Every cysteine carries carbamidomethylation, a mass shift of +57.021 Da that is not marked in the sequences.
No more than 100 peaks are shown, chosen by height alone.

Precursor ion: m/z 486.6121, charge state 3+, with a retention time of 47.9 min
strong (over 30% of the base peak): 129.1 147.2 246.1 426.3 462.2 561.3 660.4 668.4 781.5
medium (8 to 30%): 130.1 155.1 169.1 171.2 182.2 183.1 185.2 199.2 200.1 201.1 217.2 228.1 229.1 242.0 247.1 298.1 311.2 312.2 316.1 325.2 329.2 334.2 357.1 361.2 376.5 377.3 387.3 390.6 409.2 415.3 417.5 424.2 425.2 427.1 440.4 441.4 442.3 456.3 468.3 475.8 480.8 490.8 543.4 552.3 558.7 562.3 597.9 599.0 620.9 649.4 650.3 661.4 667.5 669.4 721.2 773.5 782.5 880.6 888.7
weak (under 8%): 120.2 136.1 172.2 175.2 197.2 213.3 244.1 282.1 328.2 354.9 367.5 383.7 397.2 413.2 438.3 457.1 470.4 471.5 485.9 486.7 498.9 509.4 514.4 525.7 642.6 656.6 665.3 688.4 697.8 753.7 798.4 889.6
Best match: QAELKDIVVTDVK (99%)
Modified residues: none
Formula: C64H112N16O22
Mass error: +0.5 ppm
Explained intensity: 37%
Bond coverage: 9 of 12
Protein match: RNA polymerase sigma factor RpoD (rpoD, A0A2N9AYB8)
Protein positions: 298-310
Taxon: Methylorubrum extorquens
Observed mass: 1456.814 Da
What each peak is: 129.1 (y1-H2O) | 147.2 (y1) | 183.1 (b2-NH3) | 228.1 (y2-H2O) | 246.1 (y2) | 329.2 (b3) | 361.2 (y3) | 387.3 (y7++) | 424.2 (b4-H2O) | 462.2 (y4) | 480.8 (precursor-H2O+++) | 498.9 (b9++) | 552.3 (b5-H2O) | 561.3 (y5) | 562.3 (y5 13C) | 660.4 (y6) | 661.4 (y6 13C) | 665.3 (y12++) | 773.5 (y7) | 798.4 (b7)

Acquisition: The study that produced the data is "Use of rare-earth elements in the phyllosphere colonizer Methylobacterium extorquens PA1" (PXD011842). Species: Methylorubrum extorquens PA1. The digestion used trypsin. How were the spectra acquired? On Orbitrap Fusion, using HCD. Fragment masses are of low resolution, good to about 0.5 m/z.